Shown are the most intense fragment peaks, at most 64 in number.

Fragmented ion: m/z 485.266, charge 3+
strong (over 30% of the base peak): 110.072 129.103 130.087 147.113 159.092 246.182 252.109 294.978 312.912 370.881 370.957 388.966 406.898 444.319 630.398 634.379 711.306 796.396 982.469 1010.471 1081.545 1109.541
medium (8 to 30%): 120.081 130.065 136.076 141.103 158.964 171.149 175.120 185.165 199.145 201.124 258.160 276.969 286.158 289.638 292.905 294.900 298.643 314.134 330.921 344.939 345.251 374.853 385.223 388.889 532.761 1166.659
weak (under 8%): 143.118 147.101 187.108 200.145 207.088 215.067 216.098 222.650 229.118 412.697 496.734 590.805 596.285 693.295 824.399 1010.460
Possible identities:
#1 HNTKDDLWVVVK (prob. 0.99)
PTMs: none
Chemical formula: C66H104N18O19
Calculated mass: 1452.7725 Da
Matched intensity: 60%
Backbone bonds with an ion: 8 of 11
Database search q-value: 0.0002
From protein: fumarate reductase (NADH) (BJF96_g4313, A0AA44WKN3)
Taxon: Verticillium dahliae
Measured neutral mass: 1452.776 Da
Residues the ladder does not order: H1-N2, T3-D5
Annotated peaks: 110.072 = H immonium | 129.103 = y1-H2O | 147.113 = y1 | 711.306 = b6 | 159.092 = W immonium | 130.087 = y1-NH3 | 1081.545 = a9 | 982.469 = a8 | 246.182 = y2 | 1109.541 = b9 | 252.109 = b2 | 630.398 = y5 | 796.396 = a7 | 444.319 = y4 | 1010.471 = b8 | 345.251 = y3 | 286.158 = internal WV | 385.223 = internal WVV | 199.145 = internal VV | 201.124 = internal DL-CO | 298.643 = b5 2+ | 289.638 = b5-H2O 2+ | 258.160 = internal WV-CO | 171.149 = internal VV-CO | 216.098 = internal NT | 693.295 = b6-H2O | 229.118 = internal DL | 824.399 = b7 | 596.285 = b5 | 412.697 = b7 2+ | 496.734 = b8-H2O 2+

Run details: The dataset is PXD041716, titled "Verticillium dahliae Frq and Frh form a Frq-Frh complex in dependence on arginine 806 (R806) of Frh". The sample originates from Verticillium dahliae JR2. The proteins had been digested by trypsin. MS used: Q Exactive HF. Charge deconvolution was applied to those fragments whose charge was readable.